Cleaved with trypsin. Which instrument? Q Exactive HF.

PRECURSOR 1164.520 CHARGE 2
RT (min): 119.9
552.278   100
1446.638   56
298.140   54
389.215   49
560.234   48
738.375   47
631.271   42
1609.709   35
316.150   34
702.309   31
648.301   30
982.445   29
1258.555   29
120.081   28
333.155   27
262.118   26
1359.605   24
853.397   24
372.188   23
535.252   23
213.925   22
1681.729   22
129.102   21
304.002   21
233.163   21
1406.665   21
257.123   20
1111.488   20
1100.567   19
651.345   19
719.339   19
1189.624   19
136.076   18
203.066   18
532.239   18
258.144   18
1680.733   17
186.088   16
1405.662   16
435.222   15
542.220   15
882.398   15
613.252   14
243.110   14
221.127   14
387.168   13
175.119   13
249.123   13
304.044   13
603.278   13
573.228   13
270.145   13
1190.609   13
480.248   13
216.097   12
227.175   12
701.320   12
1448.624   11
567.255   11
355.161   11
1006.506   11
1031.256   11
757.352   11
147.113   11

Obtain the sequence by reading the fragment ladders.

Precursor m/z 1164.520, charge 2+, neutral mass 2327.025 Da.

Beginning at water plus a proton (19.018), read the y ions from the C-terminus:
y1 147.113: +128.095 = K
y3 389.215: +242.102 = a gap (could be N + Q, in either order)
y4 552.278: +163.063 = Y
y5 651.345: +99.067 = V
y6 738.375: +87.030 = S
y7 853.397: +115.022 = D
y8 982.445: +129.048 = E
y9 1111.488: +129.043 = E
y10 1258.555: +147.067 = F
y11 1359.605: +101.050 = T
y12 1446.638: +87.033 = S
y13 1609.709: +163.071 = Y
y14 1680.733: +71.024 = A
Remaining mass between the last y ion and MH+: 647.30 = a gap of unknown composition

b ladder as read from the N-terminus, with a proton (1.007) as the base:
b2 203.066: +202.059 = a gap (could be A + M, or D + S, in either order)
b3 316.150: +113.084 = L/I
b(n) 648.301: +332.151 = a gap of unknown composition
b(n) 719.339: +71.038 = A
b(n) 882.398: +163.059 = Y

That gives {202.059}L{332.151}AYSTFEEDSVY{242.102}K; these steps do not settle the rest. Each L may be isoleucine.

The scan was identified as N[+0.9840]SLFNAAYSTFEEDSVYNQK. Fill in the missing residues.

202.059: N[+0.9840]S, 202.059 by calculation
332.151: FNA, 332.148 by calculation
242.102: NQ, 242.102 by calculation
Calculated mass 2327.023 Da; observed 2327.025 Da.

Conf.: good, 95%
Fragment annotation:
ion	m/z
y1+	147.113
y3+	389.215
y4+	552.278
y5+	651.345
y6+	738.375
y7+	853.397
y8+	982.445
y9+	1111.488
y10+	1258.555
y11+	1359.605
y12+	1446.638
y13+	1609.709
y14+	1680.733
b2+	203.066
b3+	316.150
b6+	648.301
b7+	719.339
b8+	882.398
y1-H2O+	129.102
y2-NH3+	258.144
y3-NH3+	372.188
y4-NH3+	535.252
b3-H2O+	298.140
b5-NH3+	560.234
b6-NH3+	631.271
b7-H2O+	701.320
b7-NH3+	702.309
int. NA	186.088
int. TF-CO	221.127
int. NQ	243.110
int. TF	249.123
int. NAA	257.123
int. FN	262.118
int. FNA	333.155
imm. F	120.081
imm. Y	136.076
y14+ iso1	1681.729